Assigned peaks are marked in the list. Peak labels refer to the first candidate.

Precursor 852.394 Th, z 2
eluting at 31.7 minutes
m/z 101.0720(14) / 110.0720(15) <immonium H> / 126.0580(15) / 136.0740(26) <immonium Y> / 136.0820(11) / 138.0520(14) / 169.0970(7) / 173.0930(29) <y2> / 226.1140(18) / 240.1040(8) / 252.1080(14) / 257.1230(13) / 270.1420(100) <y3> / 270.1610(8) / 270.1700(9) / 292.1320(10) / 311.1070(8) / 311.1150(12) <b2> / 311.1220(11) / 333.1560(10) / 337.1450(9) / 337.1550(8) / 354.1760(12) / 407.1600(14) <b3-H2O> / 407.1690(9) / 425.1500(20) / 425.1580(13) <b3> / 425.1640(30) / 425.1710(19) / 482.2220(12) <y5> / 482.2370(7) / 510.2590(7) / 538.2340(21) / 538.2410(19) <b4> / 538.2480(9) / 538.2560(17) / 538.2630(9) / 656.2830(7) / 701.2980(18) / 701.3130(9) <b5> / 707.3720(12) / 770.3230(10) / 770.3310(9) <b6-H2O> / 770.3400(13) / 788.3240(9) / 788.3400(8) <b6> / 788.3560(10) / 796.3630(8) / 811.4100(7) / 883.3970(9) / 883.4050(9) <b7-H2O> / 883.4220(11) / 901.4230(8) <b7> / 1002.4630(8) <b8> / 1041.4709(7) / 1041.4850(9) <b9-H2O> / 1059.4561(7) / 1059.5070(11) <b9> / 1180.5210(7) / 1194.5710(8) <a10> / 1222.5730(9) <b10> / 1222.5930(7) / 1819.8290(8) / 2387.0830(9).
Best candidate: (ac)-MHNLYSITGYPDPPG
Confidence in the match: 99%
Modified residues: acetylation on the N-terminus
Monoisotopic mass: 1702.7661 Da
Share of listed intensity explained: 39%
Bond coverage: 11 of 14
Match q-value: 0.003
Protein match: C-type lectin domain family 17, member A (CLEC17A, Q6ZS10)
Taxon: Homo sapiens
Measured neutral mass: 1702.773 Da
Residues whose order the peaks leave open: M1-H2, P11-D12, P14-G15

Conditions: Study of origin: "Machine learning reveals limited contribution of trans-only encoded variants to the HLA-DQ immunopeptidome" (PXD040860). The sample material stems from Homo sapiens. Sample details: run type: fraction series; strain: IHW09004; material: HLA-homozygous B lymphoblastoid cells; medium: RPMI with 15% fetal bovine serum and sodium pyruvate; extract: HLA-DQ-bound peptides (SPVL3 antibody affinity eluate); fraction: RP-HPLC fraction 24. No protease digestion was performed before the peptides were measured. Data were collected on TripleTOF 5600.